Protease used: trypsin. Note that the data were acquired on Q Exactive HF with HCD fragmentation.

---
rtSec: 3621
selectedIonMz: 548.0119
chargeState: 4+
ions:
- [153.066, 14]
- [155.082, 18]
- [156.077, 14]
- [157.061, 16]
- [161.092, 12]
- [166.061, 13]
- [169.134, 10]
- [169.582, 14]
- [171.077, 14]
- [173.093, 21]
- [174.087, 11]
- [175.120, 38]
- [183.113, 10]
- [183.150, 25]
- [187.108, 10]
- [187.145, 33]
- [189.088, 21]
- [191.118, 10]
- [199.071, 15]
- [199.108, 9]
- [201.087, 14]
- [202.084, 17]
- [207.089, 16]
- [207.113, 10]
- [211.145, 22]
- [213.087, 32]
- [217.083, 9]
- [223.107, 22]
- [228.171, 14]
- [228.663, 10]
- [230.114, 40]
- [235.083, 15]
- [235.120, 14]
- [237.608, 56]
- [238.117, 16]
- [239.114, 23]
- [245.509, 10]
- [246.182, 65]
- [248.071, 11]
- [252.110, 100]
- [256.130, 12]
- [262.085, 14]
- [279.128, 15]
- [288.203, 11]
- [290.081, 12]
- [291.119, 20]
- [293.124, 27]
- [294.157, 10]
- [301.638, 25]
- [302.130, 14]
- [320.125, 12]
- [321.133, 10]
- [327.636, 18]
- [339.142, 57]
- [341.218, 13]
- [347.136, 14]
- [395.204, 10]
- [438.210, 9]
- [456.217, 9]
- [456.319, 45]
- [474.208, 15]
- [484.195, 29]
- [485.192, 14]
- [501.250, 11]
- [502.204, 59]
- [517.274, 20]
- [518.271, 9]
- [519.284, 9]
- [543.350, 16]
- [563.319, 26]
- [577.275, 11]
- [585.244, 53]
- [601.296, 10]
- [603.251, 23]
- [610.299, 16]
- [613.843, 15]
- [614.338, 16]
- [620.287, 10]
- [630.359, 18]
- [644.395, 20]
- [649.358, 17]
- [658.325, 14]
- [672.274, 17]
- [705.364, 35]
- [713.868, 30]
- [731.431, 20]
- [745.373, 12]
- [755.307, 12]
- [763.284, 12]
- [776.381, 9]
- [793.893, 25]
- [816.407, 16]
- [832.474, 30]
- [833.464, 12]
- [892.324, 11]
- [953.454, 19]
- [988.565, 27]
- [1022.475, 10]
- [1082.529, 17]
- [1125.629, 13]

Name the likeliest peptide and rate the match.
HNSYTC(+57.02)EATHK(+27.99)TSTSPIVK
Match confidence: 90%

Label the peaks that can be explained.
b2 252.110, y2 246.182, b4 502.204, b3 339.142, b5-H2O 585.244, y4 456.319, y13-NH3++ 705.364, y8 832.474, b4-H2O 484.195, b5-H2O++ 293.124, y9 988.565, y10++ 563.319, int PI-CO 183.150, y14++ 793.893, b5 603.251, int TH 239.114, int PI 211.145, int AT 173.093, int TS 189.088, y6 644.395, y7 731.431, int AT-H2O 155.082, y12++ 649.358, int NS 202.084, y5 543.350, a4 474.208, b2-NH3 235.083, y11++ 613.843, int TS-H2O 171.077, int TC(+57.02) 262.085, y2-H2O 228.171, b5++ 302.130, int EA 201.087, y10 1125.629, int C(+57.02)E 290.081, int TS-CO 161.092, b6 763.284, b7 892.324, int NS-CO 174.087, b3-H2O 321.133, int HK(+27.99) 294.157, y4++ 228.663, int THK(+27.99) 395.204

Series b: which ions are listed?
b2, b3, b4, b5, b6 and b7.

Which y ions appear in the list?
y2, y4, y5, y6, y7, y8, y9, y10, y11, y12 and y14.